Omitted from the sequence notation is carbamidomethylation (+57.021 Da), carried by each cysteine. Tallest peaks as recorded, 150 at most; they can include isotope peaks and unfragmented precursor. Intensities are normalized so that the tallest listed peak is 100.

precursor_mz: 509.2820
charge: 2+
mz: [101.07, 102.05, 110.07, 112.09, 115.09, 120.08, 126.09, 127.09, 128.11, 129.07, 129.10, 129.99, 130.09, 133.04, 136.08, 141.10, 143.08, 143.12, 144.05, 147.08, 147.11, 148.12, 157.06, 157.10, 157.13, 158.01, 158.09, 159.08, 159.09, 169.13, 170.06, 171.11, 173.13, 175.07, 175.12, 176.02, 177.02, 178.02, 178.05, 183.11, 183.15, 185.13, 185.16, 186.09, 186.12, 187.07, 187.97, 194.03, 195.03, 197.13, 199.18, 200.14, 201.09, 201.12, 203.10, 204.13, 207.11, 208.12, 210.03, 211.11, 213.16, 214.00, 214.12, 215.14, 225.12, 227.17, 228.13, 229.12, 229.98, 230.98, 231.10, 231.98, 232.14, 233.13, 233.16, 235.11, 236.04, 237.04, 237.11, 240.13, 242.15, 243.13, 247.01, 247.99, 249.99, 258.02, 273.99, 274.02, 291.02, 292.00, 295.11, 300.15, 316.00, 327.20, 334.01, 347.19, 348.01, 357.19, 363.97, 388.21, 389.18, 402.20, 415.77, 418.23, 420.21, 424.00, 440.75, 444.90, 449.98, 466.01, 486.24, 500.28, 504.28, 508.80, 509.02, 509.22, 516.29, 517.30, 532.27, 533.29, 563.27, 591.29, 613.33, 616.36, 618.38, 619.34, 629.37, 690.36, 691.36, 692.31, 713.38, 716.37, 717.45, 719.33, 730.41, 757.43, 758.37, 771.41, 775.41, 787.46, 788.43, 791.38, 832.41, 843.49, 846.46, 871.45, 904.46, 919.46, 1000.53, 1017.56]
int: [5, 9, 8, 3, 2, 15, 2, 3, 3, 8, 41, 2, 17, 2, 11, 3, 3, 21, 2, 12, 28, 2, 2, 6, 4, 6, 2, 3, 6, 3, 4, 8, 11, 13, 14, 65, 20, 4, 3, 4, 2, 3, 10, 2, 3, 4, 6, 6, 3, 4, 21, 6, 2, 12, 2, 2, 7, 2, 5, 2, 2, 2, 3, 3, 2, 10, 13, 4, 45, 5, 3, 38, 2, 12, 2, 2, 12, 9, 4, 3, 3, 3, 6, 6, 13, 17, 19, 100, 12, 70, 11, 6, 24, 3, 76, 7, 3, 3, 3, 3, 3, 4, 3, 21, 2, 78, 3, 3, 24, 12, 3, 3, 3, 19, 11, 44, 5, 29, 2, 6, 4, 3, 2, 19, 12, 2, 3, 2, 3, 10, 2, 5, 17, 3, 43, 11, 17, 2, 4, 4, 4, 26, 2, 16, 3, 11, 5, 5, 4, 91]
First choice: SSLNVVAAEK (prob. 0.99)
Mods: none
Elemental formula: C43H76N12O16
Backbone bonds with an ion: 7 of 9
Order taken from the database: A8-E9
Annotation: 102.05 [Imm-E], 129.10 [y1-H2O], 130.09 [y1-NH3], 147.08 [a2], 147.11 [y1], 148.12 [y1+i], 157.06 [b2-H2O], 175.07 [b2], 347.19 [y3], 402.20 [b4], 418.23 [y4], 517.30 [y5], 616.36 [y6], 713.38 [y7-NH3], 730.41 [y7], 843.49 [y8], 871.45 [b9], 1017.56 [parent]

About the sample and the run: The sample was sourced from Nicotiana benthamiana. Sample details: material: leaf nuclear fractions and isolated Cajal bodies; extract: fluorescence-activated sorted nuclei and particles, crosslink reversed; method: label-free, Orbitrap Exploris 480, top20 HCD; pooled peak list. For digestion, trypsin was used. Note that fragments of known charge are reported as if singly charged.